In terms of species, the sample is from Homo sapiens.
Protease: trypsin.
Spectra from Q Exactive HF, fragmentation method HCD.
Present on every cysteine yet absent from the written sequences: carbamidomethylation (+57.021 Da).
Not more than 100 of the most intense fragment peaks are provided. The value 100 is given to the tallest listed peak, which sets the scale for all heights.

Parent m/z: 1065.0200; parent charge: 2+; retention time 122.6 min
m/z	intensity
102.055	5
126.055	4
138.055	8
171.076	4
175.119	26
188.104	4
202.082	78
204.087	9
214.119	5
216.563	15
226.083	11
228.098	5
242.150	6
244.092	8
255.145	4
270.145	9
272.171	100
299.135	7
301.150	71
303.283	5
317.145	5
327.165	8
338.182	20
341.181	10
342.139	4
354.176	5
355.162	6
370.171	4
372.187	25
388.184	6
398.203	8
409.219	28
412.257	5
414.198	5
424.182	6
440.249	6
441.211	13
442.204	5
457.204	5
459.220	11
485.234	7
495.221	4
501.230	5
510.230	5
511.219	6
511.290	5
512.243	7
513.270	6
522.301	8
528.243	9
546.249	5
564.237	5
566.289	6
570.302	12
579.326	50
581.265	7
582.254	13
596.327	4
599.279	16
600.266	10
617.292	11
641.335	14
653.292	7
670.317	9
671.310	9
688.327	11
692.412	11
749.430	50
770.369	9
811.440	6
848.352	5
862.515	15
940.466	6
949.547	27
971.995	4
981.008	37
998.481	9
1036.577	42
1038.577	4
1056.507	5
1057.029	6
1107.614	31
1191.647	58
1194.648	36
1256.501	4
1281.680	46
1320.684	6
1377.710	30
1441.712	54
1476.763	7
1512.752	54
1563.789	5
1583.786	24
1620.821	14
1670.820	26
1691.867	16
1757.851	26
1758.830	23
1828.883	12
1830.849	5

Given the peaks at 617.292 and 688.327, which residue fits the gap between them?
A difference of 71.035 is observed; it matches alanine (A), residue mass 71.037.

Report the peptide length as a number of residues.
22 residues.

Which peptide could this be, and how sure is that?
{"SNVASSAACSSASSLGLGLAYR": "confident, 99%"}

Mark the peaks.
y1+ 175.119; b2+ 202.082; internal NV 214.119; internal GLA 242.150; b3+ 301.150; internal ASSA 317.145; y2+ 338.182; b4-H2O+ 354.176; b4-NH3+ 355.162; b4+ 372.187; y3+ 409.219; b5-H2O+ 441.211; b5+ 459.220; y4+ 522.301; b6-H2O+ 528.243; b6+ 546.249; y5+ 579.326; b7-H2O+ 599.279; b7-NH3+ 600.266; b7+ 617.292; b8-H2O+ 670.317; b8+ 688.327; y6+ 692.412; y7+ 749.430; b9+ 848.352; y8+ 862.515; y9+ 949.547; y10+ 1036.577; p-NH3++ 1056.507; y11+ 1107.614; y12+ 1194.648; y13+ 1281.680; y14+ 1441.712; y15+ 1512.752; y16+ 1583.786; y17+ 1670.820; y18+ 1757.851; y19+ 1828.883

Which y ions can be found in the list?
y1, y2, y3, y4, y5, y6, y7, y8, y9, y10, y11, y12, y13, y14, y15, y16, y17, y18 and y19.

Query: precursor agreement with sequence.
Theoretical m/z = 1065.0182, thus error = +1.7 ppm.

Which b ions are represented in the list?
b2, b3, b4, b5, b6, b7, b8 and b9.